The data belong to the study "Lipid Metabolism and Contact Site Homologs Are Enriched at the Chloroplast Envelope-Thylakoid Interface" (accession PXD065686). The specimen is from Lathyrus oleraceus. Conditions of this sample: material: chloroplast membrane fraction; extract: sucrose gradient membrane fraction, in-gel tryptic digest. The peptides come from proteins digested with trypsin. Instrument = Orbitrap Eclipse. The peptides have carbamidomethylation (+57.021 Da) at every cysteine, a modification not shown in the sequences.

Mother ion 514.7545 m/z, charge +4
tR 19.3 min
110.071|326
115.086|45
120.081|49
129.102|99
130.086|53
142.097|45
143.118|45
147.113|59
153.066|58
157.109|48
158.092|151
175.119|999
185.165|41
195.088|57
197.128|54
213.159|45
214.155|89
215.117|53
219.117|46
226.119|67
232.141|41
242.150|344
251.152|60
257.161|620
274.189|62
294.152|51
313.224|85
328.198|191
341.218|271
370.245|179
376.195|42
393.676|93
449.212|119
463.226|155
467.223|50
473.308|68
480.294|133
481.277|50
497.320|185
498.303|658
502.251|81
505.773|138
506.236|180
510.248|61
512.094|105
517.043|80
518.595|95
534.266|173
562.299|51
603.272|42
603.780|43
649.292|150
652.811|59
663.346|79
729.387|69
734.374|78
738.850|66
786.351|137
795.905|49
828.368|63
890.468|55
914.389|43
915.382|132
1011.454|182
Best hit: ESIHLTAVGHPQHDASNSR (99%)
Modified residues: none | Molecular formula: C85H134N30O30 | Theoretical neutral mass: 2054.9882 Da | Precursor mass error: +0.3 ppm | Matched intensity: 43% | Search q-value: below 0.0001 | Protein: ARC6 IMS domain-containing protein (KIW84_060142, A0A9D4W021) | Measured neutral mass: 2054.989 Da | Residues whose order the peaks leave open: E1-H4, T6-A7, G9-H10, P11-Q12, N17-S18
Matched peaks: 110.071 (immonium H), 157.109 (y1-18), 158.092 (y1-17), 175.119 (y1), 195.088 (internal GH), 226.119 (internal PQ), 251.152 (internal IH), 376.195 (y3), 393.676 (y7^2), 449.212 (b4-18), 463.226 (y4), 467.223 (b4), 506.236 (y9^2), 510.248 (prec-18^4), 534.266 (y5), 562.299 (b5-18), 603.272 (y11^2), 649.292 (y6), 652.811 (y12^2), 663.346 (b6-18), 734.374 (b7-18), 738.850 (y14^2), 786.351 (y7), 890.468 (b9-18), 1011.454 (y9)